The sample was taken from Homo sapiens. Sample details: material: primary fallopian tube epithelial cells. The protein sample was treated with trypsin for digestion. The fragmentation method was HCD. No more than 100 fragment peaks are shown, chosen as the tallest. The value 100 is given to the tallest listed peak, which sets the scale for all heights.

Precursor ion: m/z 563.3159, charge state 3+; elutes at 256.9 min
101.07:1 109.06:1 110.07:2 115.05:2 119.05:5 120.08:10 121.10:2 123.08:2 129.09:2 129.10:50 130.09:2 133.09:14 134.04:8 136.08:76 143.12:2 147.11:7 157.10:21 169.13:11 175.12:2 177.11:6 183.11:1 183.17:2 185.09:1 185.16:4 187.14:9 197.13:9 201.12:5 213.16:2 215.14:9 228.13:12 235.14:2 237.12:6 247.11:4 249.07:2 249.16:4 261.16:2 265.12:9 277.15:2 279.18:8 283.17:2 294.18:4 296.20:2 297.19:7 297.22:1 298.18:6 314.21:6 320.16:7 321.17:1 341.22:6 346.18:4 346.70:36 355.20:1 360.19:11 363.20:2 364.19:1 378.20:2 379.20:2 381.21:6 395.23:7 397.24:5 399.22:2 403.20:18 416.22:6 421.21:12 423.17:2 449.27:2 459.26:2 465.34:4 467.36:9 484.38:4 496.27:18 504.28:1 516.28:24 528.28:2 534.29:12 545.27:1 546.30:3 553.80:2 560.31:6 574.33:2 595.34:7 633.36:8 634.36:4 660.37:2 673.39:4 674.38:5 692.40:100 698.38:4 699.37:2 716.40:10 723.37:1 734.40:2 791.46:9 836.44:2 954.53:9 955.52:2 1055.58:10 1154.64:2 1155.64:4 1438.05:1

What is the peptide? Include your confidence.
[Carbamyl]-LYTLVTYVPVTTFK
ID confidence: firm, 99%

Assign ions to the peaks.
* 147.11 = y(1)
* 294.18 = y(2)
* 395.23 = y(3)
* 496.27 = y(4)
* 595.34 = y(5)
* 298.18 = y(5)^2
* 692.40 = y(6)
* 346.70 = y(6)^2
* 791.46 = y(7)
* 954.53 = y(8)
* 1055.58 = y(9)
* 1154.64 = y(10)
* 634.36 = y(11)^2
* 157.10 = b(1)
* 320.16 = b(2)
* 421.21 = b(3)
* 534.29 = b(4)
* 633.36 = b(5)
* 734.40 = b(6)
* 130.09 = y(1)-NH3
* 277.15 = y(2)-NH3
* 378.20 = y(3)-NH3
* 674.38 = y(6)-H2O
* 403.20 = b(3)-H2O
* 516.28 = b(4)-H2O
* 716.40 = b(6)-H2O
* 129.10 = a(1)
* 169.13 = int VP-CO
* 183.11 = int VT-H2O
* 185.16 = int LV-CO
* 187.14 = int TL-CO
* 197.13 = int VP
* 201.12 = int VT
* 213.16 = int LV
* 215.14 = int TL
* 237.12 = int YT-CO
* 247.11 = int YT-H2O
* 265.12 = int YT
* 296.20 = int VPV
* 314.21 = int TLV
* 346.18 = int VTY-H2O
* 360.19 = int YVP
* 364.19 = int VTY
* 397.24 = int VPVT
* 399.22 = int PVTT
* 459.26 = int YVPV
* 120.08 = immonium F
* 136.08 = immonium Y

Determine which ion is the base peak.
That's y(6) at m/z 692.40, in other words the last 6 residues (PVTTFK), charge 1+.

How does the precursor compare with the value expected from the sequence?
Referenced to the computed m/z of 563.3150, the error is +1.5 ppm.

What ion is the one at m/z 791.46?
What appears at m/z 791.46 is y(7), namely the last 7 residues (VPVTTFK), charge 1+.

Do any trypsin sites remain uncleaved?
Zero missed sites.